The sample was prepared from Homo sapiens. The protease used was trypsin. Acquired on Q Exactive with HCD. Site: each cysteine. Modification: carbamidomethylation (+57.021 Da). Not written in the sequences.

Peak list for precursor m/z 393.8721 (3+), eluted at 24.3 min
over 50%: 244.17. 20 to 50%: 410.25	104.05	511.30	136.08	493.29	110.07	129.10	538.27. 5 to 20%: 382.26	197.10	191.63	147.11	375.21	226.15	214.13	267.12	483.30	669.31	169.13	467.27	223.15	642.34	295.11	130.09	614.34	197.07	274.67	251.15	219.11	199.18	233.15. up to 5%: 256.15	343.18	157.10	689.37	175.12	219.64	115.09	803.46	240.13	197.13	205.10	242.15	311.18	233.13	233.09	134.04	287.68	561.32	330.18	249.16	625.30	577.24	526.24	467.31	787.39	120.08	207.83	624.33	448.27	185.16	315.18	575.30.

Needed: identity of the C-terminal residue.
Lysine, K.

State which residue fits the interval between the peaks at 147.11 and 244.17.
Delta = 97.06; match: proline (P) (residue mass 97.05).

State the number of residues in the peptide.
Number of residues: 10.

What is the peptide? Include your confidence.
1. GRPVTMYMPK - 99%

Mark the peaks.
- imm M, 104.05
- y1-H2O, 129.10
- y1-NH3, 130.09
- imm Y, 136.08
- y1, 147.11
- internal-PV-CO, 169.13
- b2-NH3, 197.10
- internal-PV, 197.13
- internal-TM-CO, 205.10
- b2, 214.13
- y2-H2O, 226.15
- internal-TM, 233.09
- y2, 244.17
- b5²⁺, 256.15
- internal-MY-CO, 267.12
- internal-MY, 295.11
- b3, 311.18
- y3, 375.21
- a4, 382.26
- b4, 410.25
- a5, 483.30
- b5-H2O, 493.29
- b5, 511.30
- y4, 538.27
- a6, 614.34
- b6-H2O, 624.33
- b6, 642.34
- y5, 669.31
- b7-H2O, 787.39

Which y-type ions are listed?
y1, y2, y3, y4 and y5.

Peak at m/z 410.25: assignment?
mz=410.25; ion=b4; description=the first 4 residues (GRPV), charge 1+